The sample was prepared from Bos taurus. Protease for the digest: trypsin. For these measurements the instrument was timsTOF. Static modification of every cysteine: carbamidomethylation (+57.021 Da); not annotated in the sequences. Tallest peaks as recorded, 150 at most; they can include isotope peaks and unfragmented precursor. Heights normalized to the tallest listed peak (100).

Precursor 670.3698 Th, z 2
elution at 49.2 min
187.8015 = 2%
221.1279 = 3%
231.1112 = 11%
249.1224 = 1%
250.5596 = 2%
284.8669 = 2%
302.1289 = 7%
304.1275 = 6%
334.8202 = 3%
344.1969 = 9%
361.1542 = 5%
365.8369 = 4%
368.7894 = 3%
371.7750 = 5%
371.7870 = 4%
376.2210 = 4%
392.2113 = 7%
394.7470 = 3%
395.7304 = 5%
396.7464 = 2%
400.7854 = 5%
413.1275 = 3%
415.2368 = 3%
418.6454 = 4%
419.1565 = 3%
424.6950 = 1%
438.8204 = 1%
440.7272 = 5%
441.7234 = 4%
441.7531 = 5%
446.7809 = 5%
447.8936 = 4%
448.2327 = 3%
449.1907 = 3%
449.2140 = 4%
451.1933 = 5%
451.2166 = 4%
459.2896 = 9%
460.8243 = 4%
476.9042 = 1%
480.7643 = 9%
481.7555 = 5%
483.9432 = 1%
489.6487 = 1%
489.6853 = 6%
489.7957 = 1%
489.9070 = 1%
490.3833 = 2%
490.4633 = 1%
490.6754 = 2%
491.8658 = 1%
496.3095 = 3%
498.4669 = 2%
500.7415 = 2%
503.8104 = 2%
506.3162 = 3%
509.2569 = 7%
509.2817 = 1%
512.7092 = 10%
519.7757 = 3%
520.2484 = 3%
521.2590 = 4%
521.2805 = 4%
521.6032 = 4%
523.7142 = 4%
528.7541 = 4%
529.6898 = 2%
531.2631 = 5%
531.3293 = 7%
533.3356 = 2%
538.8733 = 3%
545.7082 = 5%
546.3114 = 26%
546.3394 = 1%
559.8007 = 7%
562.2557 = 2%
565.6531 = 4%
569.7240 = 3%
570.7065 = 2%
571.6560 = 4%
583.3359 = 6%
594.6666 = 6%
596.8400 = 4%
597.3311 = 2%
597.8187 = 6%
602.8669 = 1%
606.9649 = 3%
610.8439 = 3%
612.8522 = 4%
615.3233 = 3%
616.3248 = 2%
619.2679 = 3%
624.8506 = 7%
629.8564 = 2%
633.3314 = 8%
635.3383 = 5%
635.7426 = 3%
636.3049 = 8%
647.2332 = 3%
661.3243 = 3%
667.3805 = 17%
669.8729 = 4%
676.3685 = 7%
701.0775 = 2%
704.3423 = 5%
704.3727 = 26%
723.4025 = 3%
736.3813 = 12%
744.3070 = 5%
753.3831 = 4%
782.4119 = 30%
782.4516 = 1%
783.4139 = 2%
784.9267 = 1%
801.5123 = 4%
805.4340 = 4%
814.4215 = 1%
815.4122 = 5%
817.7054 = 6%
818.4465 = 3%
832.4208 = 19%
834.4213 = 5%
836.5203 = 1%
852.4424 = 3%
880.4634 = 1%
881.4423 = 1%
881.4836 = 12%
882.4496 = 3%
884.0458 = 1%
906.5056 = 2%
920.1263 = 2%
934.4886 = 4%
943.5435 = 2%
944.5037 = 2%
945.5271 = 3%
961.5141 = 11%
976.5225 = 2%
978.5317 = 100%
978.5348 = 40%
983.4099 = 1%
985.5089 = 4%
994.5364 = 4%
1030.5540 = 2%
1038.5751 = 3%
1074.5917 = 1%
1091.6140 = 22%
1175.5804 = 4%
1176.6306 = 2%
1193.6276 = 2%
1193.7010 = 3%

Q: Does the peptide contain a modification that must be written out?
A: No, there is none to report.

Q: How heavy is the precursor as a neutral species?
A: 1338.725 Da, found by subtracting 1.00728 from the m/z and multiplying the difference by 2.

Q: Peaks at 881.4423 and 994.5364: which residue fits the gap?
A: The interval measures 113.0941 and matches leucine or isoleucine (L/I), residue mass 113.0841.

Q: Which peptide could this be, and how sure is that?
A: FTLPVDHALAQK
Chance of being right: 99%

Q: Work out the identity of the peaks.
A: 221.13: a2; 231.11: b2-H2O; 249.12: b2; 344.20: b3-H2O; 449.21: int. PVDH; 459.29: y4; 480.76: y9-H2O++; 520.25: int. PVDHA; 546.31: y10++; 596.84: y11++; 633.33: int. PVDHAL; 667.38: y6; 782.41: y7; 783.41: y7 M+1; 881.44: b8; 881.48: y8; 961.51: y9-NH3; 976.52: b9-H2O; 978.53: y9; 994.54: b9; 1074.59: y10-NH3; 1091.61: y10; 1193.63: b11

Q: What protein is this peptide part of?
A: STEAP3 metalloreductase (STEAP3, A0A3Q1LPT9), residues 526 to 537.

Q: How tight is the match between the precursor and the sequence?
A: m/z calculated: 670.3721. Resulting error: -3.4 ppm.